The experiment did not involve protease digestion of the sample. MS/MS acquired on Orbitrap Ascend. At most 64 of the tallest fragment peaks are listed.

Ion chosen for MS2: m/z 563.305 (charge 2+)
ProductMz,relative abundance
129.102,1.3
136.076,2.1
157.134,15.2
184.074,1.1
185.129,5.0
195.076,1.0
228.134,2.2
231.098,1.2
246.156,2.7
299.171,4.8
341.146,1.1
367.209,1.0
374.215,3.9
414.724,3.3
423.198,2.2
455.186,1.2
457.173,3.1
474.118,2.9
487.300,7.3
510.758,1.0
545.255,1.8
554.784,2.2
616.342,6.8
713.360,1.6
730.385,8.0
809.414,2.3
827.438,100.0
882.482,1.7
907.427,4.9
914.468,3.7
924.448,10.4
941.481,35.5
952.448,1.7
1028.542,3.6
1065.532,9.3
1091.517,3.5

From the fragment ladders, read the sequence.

Precursor record: m/z 563.305 | charge 2+ | neutral mass 1124.595 Da.

From a start of water plus a proton (19.018), the y ions read from the C-terminal end:
y2 246.156: +227.138 = perhaps A + R, or L/I + N, or Q + V (order unknown)
y3 374.215: +128.059 = Q
y4 487.300: +113.085 = L/I
y5 616.342: +129.042 = E
y6 730.385: +114.043 = N
y7 827.438: +97.053 = P
y8 941.481: +114.043 = N
How far from the last y ion to MH+? 184.12 = perhaps A + L/I (order unknown)

b series, reading in from the N-terminus, initial value a proton (1.007):
b2 185.129: +184.122 = perhaps A + L/I (order unknown)
b3 299.171: +114.042 = N

So far the sequence reads {184.122}NPNELQ{227.138}, with masses in place of the unread parts. L = Leu or Ile.

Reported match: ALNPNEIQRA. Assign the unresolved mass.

184.122: AL, 184.121 by calculation
227.138: RA, 227.138 by calculation
Peptide mass: 1124.594 Da (calculated).

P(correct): 99%
Fragment ions: y2 (246.156) | y3 (374.215) | y4 (487.300) | y5 (616.342) | y6 (730.385) | y7 (827.438) | y8 (941.481) | b2 (185.129) | b3 (299.171) | y6-NH3 (713.360) | y8-NH3 (924.448) | a2 (157.134) | int. LN (228.134) | int. PNE (341.146) | int. NPNE (455.186)